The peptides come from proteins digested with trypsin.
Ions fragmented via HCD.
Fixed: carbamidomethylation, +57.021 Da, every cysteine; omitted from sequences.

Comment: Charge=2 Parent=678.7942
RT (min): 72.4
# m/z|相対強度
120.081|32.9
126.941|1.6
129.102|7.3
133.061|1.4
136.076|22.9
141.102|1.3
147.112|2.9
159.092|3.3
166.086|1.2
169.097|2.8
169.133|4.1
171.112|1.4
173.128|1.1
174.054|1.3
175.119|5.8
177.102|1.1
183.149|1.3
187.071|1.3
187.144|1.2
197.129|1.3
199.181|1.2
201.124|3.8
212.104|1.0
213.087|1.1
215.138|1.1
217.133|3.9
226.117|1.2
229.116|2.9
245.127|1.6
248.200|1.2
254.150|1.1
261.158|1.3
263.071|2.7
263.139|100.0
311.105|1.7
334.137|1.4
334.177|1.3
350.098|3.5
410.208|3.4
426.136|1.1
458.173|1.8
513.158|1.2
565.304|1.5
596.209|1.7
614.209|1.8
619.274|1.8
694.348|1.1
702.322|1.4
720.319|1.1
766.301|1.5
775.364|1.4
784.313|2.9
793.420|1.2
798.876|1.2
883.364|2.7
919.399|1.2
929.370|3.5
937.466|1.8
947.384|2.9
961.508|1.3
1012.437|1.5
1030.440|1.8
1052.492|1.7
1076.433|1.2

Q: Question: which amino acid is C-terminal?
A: Phenylalanine (F)

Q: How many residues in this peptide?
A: A total of 11 residues.

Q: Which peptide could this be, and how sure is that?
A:
#1 LGYTSDM[+15.9949]YFPF, very high, 99%

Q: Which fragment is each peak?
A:
- F immonium, 120.081
- Y immonium, 136.076
- y1, 166.086
- b2, 171.112
- y2-H2O, 245.127
- int DM[+15.9949], 263.071
- y2, 263.139
- int M[+15.9949]Y, 311.105
- b3, 334.177
- y3, 410.208
- int DM[+15.9949]Y, 426.136
- int M[+15.9949]YF, 458.173
- b6-H2O, 619.274
- b7-CH4SO, 720.319
- b7-H2O, 766.301
- b7, 784.313
- b8-H2O, 929.370
- b8, 947.384
- b9-H2O, 1076.433

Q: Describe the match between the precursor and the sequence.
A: The calculated value is m/z 678.7945, and the resulting error is -0.4 ppm.